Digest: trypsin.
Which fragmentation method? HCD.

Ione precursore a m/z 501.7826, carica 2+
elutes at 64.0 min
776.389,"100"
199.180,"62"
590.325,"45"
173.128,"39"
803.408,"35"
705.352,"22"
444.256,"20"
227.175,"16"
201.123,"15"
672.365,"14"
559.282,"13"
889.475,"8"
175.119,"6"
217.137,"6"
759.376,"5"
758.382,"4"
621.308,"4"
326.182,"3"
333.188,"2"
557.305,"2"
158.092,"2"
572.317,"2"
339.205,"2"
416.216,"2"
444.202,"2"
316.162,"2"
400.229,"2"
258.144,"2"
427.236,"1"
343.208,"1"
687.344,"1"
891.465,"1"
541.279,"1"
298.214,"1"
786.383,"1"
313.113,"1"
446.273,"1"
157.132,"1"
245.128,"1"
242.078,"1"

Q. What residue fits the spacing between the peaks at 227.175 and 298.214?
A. Subtraction gives 71.039, which matches the residue mass of alanine (A) (71.037).

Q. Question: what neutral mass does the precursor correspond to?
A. That works out to 1001.551 Da: (m/z − 1.00728) × 2.

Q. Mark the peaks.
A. {"776.389": "y8", "199.180": "a2", "590.325": "y6", "705.352": "y7", "227.175": "b2", "889.475": "y9", "175.119": "y1", "758.382": "y8-H2O", "333.188": "y3", "158.092": "y1-NH3", "572.317": "y6-H2O", "316.162": "y3-NH3", "258.144": "internal SGL", "687.344": "y7-H2O", "298.214": "b3", "446.273": "y4"}

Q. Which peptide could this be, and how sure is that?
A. LIADSGLASR
Match probability: 99%
Another precursor seems to contribute: TVMLDTPAR, 2+, precursor 502.27. Ions: b2 201.123, y3 343.208, y4 444.256, y5 559.282, y6 672.365, y7 803.408